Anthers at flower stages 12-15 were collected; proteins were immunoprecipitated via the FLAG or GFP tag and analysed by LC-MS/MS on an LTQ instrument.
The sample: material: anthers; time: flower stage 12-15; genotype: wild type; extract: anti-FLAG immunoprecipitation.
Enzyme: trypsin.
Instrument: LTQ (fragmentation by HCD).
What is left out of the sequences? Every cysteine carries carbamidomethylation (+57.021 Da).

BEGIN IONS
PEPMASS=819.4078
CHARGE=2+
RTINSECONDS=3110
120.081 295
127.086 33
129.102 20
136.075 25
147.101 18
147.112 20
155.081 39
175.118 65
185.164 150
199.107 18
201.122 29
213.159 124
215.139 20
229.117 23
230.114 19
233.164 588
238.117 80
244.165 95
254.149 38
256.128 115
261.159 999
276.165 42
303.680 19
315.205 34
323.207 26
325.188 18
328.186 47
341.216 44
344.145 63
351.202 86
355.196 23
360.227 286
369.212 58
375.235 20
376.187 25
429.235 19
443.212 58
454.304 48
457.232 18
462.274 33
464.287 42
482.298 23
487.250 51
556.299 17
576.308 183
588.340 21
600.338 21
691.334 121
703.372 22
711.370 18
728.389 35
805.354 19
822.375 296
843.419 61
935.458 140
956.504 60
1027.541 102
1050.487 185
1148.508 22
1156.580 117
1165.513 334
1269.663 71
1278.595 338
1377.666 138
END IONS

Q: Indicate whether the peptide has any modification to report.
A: Negative.

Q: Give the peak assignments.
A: y1 = 175.118 | y2 = 276.165 | y3 = 375.235 | y5 = 576.308 | y6 = 691.334 | y7 = 822.375 | y8 = 935.458 | y9 = 1050.487 | y10 = 1165.513 | y11 = 1278.595 | y12 = 1377.666 | b2 = 261.159 | b3 = 360.227 | b5 = 588.340 | y7-17 = 805.354 | a2 = 233.164 | int LV-28 = 185.164 | int VT = 201.122 | int LV = 213.159 | int LD = 229.117 | int VLD = 328.186 | int LDD = 344.145 | int VLDD = 443.212 | int LDDI = 457.232 | imm F = 120.081

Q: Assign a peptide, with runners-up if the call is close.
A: FLVLDDIMDNSVTR
Probability: 0.90

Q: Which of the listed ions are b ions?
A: b2, b3 and b5.

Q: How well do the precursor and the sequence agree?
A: theoretical_mz=819.4138; error=-7.3 ppm.